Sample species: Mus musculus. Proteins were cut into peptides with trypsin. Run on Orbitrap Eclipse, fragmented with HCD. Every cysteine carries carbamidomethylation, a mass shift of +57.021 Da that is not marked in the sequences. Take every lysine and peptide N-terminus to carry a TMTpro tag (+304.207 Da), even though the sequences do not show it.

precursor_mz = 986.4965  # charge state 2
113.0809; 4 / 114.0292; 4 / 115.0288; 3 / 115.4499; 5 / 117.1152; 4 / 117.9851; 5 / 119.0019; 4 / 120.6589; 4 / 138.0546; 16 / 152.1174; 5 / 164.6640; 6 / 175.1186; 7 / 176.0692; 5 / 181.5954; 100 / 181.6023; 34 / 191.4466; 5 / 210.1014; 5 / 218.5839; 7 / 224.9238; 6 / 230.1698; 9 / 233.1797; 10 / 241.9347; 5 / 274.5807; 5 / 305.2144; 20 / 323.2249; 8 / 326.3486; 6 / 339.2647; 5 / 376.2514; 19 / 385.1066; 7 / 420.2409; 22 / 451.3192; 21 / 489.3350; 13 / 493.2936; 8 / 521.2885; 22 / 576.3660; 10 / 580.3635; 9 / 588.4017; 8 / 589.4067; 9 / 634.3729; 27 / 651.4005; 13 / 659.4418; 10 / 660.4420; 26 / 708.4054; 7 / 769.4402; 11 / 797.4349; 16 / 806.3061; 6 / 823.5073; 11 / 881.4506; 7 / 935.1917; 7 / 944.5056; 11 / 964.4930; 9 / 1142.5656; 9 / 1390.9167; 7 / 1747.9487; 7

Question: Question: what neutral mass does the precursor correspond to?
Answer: Computed: 1970.978 Da. Method: (m/z − 1.00728) × 2.

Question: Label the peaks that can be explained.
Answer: 305.21 whole tag | 420.24 b1 | 451.32 y1 | 493.29 a2 | 521.29 b2 | 580.36 y2 | 634.37 b3 | 651.40 y3 | 769.44 a4 | 797.43 b4 | 881.45 y5 | 944.51 b5 | 964.49 y6-CH4SO | 1142.57 b7-CH4SO

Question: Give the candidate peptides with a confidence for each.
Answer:
* DTLYFM[Oxidation]DDAEK [very strong, 99%]

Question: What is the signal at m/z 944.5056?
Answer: The identity of the m/z 944.5056 peak is b5: the first 5 residues (DTLYF), charge 1+.

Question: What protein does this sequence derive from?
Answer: Long-chain fatty acid transport protein 2 (Slc27a2, O35488), residues 590 to 600.